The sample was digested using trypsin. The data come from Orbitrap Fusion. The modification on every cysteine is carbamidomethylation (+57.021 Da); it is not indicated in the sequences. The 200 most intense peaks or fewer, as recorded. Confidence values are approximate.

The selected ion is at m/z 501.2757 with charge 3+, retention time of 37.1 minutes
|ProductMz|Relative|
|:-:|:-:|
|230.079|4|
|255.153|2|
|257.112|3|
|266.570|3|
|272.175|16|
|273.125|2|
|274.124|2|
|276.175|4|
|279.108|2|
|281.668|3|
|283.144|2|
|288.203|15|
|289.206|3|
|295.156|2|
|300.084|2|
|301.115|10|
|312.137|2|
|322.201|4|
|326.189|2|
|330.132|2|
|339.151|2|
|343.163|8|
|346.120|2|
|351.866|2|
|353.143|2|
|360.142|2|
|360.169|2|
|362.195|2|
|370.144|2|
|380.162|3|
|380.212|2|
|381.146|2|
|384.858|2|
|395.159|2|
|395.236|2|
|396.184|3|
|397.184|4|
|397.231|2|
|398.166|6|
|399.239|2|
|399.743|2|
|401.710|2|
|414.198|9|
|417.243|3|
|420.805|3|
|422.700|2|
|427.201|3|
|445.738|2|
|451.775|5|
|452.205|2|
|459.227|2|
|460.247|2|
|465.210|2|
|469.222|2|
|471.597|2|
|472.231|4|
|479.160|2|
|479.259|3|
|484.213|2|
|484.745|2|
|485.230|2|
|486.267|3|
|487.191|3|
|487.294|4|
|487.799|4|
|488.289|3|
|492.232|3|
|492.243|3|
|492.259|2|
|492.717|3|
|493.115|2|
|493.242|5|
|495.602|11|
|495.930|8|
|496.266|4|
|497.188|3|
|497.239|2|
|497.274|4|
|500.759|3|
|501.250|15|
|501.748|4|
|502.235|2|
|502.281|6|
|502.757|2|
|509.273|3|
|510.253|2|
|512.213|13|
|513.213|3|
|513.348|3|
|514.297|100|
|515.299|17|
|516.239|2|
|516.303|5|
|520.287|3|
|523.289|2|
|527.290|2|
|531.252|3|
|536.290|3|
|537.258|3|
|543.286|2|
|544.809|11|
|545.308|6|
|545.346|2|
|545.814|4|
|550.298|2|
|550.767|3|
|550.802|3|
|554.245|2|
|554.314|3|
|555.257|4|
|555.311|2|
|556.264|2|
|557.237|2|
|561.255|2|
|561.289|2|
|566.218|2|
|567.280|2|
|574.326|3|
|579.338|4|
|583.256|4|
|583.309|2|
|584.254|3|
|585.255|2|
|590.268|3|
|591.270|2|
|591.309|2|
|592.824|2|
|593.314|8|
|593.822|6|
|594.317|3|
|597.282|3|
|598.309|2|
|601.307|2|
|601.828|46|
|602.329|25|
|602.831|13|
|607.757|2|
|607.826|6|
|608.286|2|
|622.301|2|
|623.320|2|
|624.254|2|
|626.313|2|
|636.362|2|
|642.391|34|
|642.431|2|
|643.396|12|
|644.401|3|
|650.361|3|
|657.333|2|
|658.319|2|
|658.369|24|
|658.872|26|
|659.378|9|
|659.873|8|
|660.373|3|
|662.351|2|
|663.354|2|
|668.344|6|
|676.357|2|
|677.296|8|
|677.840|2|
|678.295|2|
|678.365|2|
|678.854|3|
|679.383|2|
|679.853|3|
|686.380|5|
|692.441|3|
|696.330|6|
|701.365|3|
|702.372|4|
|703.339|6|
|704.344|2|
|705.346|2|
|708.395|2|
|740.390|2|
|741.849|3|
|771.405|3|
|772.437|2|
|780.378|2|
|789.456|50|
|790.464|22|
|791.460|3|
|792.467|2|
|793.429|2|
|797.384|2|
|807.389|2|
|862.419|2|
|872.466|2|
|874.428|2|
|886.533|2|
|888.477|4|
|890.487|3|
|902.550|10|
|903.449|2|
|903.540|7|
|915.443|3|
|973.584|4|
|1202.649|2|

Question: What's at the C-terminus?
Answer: Arginine, i.e. R.

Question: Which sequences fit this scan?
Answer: WINDALFKPEIR (firm, 99%)

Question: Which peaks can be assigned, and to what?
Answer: 230.079 int. ND, 272.175 a2+, 288.203 y2+, 289.206 y2+ 13C, 301.115 int. NDA, 343.163 int. IND, 395.236 y6++, 397.184 b3-NH3+, 399.239 y3-H2O+, 414.198 int. INDA, 417.243 y3+, 451.775 y7++, 487.294 y8++, 487.799 y8++ 13C, 495.602 prec-NH3+++, 512.213 b4-NH3+, 513.213 b4-NH3+ 13C, 514.297 y4+, 515.299 y4+ 13C, 516.303 y4+ 13C2, 536.290 y9-NH3++, 543.286 b9++, 544.809 y9++, 545.308 y9++ 13C, 545.814 y9++ 13C2, 583.256 b5-NH3+, 592.824 y10-H2O++, 593.314 y10-NH3++, 601.828 y10++, 602.329 y10++ 13C, 602.831 y10++ 13C2, 642.391 y5+, 643.396 y5+ 13C, 644.401 y5+ 13C2, 658.369 y11++, 658.872 y11++ 13C, 659.378 y11++ 13C2, 696.330 b6-NH3+, 772.437 y6-NH3+, 789.456 y6+, 790.464 y6+ 13C, 791.460 y6+ 13C2, 792.467 y6+ 13C3, 902.550 y7+, 973.584 y8+, 1202.649 y10+